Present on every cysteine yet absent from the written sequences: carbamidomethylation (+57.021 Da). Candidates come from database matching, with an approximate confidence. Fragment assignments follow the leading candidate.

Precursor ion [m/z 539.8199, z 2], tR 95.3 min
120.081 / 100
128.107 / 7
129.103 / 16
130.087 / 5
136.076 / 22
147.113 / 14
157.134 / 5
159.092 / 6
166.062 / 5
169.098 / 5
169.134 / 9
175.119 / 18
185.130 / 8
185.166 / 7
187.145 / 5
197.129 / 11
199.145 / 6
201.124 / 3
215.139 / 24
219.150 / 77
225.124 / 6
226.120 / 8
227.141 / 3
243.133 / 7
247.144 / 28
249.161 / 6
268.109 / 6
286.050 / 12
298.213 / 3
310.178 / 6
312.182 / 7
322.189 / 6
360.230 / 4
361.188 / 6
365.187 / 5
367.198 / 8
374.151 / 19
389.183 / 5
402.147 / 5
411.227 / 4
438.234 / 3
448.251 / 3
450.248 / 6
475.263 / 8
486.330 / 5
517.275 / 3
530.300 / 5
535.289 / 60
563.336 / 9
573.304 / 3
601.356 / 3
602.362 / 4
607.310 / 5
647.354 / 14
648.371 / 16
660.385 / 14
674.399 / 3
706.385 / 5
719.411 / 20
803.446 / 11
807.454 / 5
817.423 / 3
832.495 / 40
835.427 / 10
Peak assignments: immonium F at 120.081, y1-H2O at 129.103, y1-NH3 at 130.087, immonium Y at 136.076, y1 at 147.113, internal LA-CO at 157.134, internal PA at 169.098, internal LA at 185.130, a2 at 219.150, internal PAG at 226.120, b2 at 247.144, internal LAL at 298.213, y2 at 310.178, b3 at 360.230, y3 at 367.198, internal PAGY at 389.183, y4 at 438.234, y5 at 535.289, y6 at 648.371, y7 at 719.411, y8 at 832.495
Proposed peptide: FVLALPAGYK - 99%
PTMs: none | Precursor error: +2.8 ppm | Explained intensity: 59% | Cleavages seen: 8 of 9 | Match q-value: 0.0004 | Order not fixed by the main ion series: F1-V2

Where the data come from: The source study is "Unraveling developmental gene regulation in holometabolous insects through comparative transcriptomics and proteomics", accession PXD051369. Organism of origin: Bombyx mori. Sample details: material: whole animal; time: pupa, day 3 post-pupation; stage: pupa. The digest was prepared with trypsin. Instrument = Orbitrap Exploris 480; fragmentation = HCD.